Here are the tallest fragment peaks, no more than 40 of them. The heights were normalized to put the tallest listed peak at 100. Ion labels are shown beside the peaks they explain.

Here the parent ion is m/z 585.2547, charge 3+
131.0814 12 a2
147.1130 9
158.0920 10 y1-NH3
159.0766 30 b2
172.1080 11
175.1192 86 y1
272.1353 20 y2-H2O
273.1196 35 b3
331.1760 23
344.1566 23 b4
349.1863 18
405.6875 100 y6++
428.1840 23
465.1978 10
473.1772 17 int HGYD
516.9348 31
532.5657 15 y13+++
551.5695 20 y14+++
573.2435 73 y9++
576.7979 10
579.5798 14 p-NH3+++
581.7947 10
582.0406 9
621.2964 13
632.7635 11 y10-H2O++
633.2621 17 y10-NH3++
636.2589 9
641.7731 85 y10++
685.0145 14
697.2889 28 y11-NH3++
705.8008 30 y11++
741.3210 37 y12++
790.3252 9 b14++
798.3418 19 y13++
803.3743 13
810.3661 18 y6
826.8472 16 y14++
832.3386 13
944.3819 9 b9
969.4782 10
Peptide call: TGNAQHGYDGFC(cam)RDR (0.99)
PTMs: carbamidomethylation on C12
Explained intensity: 76%
Protein: Glutamate--tRNA ligase (gltX, Q0RF57)
Protein positions: 114-128

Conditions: Source organism: Frankia alni ACN14a. Conditions of this sample: strain: ACN14a. The proteins had been digested by trypsin. MS used: Q Exactive.